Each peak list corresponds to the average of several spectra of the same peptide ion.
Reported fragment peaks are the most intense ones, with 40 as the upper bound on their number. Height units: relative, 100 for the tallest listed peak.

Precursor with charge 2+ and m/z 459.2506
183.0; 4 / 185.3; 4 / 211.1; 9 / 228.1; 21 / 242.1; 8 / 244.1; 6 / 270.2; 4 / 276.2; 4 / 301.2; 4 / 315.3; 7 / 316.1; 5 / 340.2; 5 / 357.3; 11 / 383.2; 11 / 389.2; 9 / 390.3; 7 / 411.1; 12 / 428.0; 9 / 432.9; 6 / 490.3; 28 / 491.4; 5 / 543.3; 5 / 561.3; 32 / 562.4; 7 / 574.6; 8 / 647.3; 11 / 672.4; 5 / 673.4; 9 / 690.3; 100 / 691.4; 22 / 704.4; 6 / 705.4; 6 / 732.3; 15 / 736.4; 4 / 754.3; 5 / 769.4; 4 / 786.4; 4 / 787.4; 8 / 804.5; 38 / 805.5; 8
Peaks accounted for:
y2	276.2
y3	389.2
y4	490.3
y5	561.3
y6	690.3
y7	804.5
b2	228.1
b3	357.3
y5-H2O	543.3
y6-H2O	672.4
y6-NH3	673.4
y7-H2O	786.4
y7-NH3	787.4
b2-NH3	211.1
b3-NH3	340.2
b4-NH3	411.1
b7-NH3	754.3
y4 M+1	491.4
y5 M+1	562.4
y6 M+1	691.4
y7 M+1	805.5
Best match: INEATLEK
Est. probability: 0.99
Other possibilities: n/a
PTMs: none | Elemental formula: C39H68N10O15 | Calculated mass: 916.4866 Da | From protein: L-2-aminoadipate reductase (lys1, P40976) | Residues: 1399-1406 | Taxon: Schizosaccharomyces pombe | Order not fixed by the main ion series: E7-K8

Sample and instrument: Origin (species): Schizosaccharomyces pombe. Spectra were acquired by CID fragmentation. Fragment tolerance: 0.5 m/z.